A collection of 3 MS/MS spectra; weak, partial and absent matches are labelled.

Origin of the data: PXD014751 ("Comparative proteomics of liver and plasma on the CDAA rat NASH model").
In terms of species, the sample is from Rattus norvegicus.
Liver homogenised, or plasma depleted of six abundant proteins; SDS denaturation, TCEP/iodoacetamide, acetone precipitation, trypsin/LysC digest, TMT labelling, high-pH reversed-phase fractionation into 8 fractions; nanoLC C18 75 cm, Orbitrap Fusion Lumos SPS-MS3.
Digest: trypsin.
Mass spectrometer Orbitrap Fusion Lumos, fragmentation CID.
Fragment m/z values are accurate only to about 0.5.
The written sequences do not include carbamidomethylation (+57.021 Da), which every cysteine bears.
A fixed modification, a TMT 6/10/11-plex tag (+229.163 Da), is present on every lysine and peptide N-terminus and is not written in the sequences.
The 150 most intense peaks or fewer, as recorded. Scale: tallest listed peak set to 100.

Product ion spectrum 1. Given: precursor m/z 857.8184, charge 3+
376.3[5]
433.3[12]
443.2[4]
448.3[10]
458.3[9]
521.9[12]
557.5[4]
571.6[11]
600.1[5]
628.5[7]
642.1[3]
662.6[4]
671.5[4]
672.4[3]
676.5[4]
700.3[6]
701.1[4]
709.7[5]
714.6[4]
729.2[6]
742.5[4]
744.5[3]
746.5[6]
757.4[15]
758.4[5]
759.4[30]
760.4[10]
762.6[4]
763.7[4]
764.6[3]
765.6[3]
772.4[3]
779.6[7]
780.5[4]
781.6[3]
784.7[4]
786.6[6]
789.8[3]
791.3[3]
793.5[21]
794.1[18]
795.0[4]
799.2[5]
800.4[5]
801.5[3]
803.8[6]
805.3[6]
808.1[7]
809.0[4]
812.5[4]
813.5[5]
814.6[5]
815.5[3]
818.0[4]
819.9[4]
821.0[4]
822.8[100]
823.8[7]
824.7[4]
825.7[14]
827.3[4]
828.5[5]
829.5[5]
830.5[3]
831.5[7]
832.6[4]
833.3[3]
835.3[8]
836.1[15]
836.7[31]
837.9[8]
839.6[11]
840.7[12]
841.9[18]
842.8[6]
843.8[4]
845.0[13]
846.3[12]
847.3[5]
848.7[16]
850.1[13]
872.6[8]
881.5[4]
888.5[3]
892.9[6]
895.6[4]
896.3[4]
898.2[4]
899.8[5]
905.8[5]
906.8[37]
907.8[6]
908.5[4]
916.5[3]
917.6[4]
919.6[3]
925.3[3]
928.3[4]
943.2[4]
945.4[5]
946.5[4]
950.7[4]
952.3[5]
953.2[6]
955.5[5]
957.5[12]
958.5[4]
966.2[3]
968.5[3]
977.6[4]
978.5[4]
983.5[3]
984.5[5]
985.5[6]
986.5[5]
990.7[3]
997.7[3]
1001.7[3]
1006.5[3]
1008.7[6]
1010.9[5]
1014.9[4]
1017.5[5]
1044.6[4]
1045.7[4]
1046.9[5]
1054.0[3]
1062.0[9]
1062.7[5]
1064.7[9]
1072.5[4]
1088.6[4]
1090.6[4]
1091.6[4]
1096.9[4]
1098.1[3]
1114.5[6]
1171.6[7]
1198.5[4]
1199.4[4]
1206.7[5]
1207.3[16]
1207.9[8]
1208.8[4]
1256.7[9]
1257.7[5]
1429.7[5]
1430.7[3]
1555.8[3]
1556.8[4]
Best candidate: NVIKEVGGSGGELIPVDCLR at M+1
Confidence: 99%
Intensity explained: 18%; Order taken from the database: N1-V2, I3-E5, G7-G10, G11-E12, P15-D17, C18-R20
Annotation: 443.2: b2 | 448.3: y3 | 521.9: b5++ | 571.6: b6++ | 759.4: y6 | 760.4: y6 isotope | 793.5: b12++ | 850.1: b13++ | 906.8: b14++ | 985.5: y8 | 1062.0: b17++ | 1064.7: y18++ | 1171.6: y10 | 1429.7: y14 | 1430.7: y14 isotope

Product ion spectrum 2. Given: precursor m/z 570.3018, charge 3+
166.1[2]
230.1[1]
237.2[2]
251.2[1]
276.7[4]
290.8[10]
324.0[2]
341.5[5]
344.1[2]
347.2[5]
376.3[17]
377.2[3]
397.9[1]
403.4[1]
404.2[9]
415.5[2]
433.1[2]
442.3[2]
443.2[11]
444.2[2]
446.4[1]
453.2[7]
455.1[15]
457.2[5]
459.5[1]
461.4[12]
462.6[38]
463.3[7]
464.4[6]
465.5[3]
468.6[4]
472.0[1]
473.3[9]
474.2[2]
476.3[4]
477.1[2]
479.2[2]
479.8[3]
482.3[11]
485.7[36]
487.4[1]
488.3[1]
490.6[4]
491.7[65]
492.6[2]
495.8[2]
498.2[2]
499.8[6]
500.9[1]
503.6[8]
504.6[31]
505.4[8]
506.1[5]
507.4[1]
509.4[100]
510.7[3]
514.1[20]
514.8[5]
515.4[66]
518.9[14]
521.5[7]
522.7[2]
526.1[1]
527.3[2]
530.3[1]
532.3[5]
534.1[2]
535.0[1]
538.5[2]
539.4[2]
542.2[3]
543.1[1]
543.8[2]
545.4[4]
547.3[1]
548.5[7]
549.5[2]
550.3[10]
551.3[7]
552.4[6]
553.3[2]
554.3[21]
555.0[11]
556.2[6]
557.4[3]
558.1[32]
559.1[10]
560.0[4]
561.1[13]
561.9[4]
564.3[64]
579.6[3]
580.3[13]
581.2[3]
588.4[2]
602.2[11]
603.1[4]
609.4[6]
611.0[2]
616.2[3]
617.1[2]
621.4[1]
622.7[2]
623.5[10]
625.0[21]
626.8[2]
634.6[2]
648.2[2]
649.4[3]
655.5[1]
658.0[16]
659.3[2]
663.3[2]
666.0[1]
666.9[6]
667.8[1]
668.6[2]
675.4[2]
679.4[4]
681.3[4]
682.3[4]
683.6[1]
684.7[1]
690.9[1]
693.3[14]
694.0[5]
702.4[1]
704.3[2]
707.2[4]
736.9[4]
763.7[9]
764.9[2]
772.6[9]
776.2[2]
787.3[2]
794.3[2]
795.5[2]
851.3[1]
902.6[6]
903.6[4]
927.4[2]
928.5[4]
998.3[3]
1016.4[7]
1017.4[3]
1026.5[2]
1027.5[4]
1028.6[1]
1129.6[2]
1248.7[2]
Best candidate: NVHINDNVLHSAF
Confidence: 99%
Intensity explained: 35%; Protein match: GDP-L-fucose synthase (Gfus, G3V762); Order taken from the database: N1-V2, V8-H10
Annotation: 237.2: y2 | 290.8: b3++ | 324.0: y3 | 404.2: b5++ | 443.2: b2 | 444.2: b2 isotope | 461.4: y4 or b6++ | 462.6: b10+++ | 491.7: b11+++ | 515.4: b12+++ | 518.9: b7++ | 564.3: parent-H2O+++ | 580.3: b3 | 581.2: b3 isotope | 625.0: b9++ or y11-H2O++ | 693.3: b4 or b10++ | 736.9: b11++ | 763.7: b12-H2O++ or b12-NH3++ | 772.6: b12++ | 787.3: y7 | 1016.4: y9 | 1017.4: y9 isotope

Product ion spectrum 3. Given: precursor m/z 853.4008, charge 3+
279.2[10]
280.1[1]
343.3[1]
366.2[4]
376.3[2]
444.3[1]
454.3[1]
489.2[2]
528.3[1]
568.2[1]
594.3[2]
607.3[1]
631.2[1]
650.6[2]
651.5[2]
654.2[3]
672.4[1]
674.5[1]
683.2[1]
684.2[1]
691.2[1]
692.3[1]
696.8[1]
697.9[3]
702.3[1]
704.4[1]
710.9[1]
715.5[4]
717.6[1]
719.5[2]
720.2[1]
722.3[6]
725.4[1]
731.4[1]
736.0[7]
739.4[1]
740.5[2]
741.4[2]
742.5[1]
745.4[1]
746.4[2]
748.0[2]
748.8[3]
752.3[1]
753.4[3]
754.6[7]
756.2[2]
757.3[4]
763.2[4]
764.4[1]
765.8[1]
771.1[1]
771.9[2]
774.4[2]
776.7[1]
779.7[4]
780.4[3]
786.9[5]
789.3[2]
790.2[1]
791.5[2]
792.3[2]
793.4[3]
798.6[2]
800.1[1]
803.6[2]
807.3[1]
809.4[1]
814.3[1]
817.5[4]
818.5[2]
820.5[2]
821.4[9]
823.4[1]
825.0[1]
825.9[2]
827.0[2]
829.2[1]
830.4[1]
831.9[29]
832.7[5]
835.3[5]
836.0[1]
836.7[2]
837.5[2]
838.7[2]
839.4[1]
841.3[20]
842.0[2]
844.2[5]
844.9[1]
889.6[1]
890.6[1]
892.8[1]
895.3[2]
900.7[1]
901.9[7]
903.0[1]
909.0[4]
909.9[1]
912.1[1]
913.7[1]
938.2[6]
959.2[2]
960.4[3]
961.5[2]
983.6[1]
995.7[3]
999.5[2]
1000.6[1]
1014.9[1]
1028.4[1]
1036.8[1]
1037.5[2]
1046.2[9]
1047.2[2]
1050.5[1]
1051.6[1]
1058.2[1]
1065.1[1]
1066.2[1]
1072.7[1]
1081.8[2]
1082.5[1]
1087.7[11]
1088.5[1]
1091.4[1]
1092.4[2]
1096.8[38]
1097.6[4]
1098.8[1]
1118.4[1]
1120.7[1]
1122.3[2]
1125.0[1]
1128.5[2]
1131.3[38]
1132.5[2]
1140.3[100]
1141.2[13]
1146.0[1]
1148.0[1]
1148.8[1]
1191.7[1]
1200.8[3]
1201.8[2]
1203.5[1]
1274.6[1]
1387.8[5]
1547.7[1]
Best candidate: no confident match